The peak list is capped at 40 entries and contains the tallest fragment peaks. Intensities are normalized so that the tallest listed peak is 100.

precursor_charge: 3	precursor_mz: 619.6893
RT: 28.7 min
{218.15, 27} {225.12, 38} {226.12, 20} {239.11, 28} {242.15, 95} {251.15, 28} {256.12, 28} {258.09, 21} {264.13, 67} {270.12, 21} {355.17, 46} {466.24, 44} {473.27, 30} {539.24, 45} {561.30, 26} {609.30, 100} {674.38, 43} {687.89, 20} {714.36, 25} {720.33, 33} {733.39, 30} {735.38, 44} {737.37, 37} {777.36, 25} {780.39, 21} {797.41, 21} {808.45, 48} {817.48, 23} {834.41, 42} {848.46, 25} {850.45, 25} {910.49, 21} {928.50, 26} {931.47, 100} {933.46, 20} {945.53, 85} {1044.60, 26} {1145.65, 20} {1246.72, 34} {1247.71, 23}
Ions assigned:
218.15 → y(2)
817.48 → y(7)
945.53 → y(8)
473.27 → y(8)++
1044.60 → y(9)
1145.65 → y(10)
1246.72 → y(11)
687.89 → y(12)++
808.45 → y(15)++
242.15 → b(2)
928.50 → y(8)-NH3
225.12 → b(2)-NH3
Sequence: LQAAVQTTVQETQKLAK (confidence 0.98)
Modifications: none
Precursor mass error: +5.0 ppm
Share of listed intensity explained: 32%
Taxon: Galleria mellonella
Neutral mass: 1856.046 Da
Order not fixed by the main ion series: L1-Q2, A3-V5, E11-L15, A16-K17

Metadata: Sampled organism(s): Galleria mellonella. Recorded for this sample: material: saliva; time: larva; medium: beeswax. The proteins had been digested by trypsin. Instrument for these spectra: Q Exactive HF.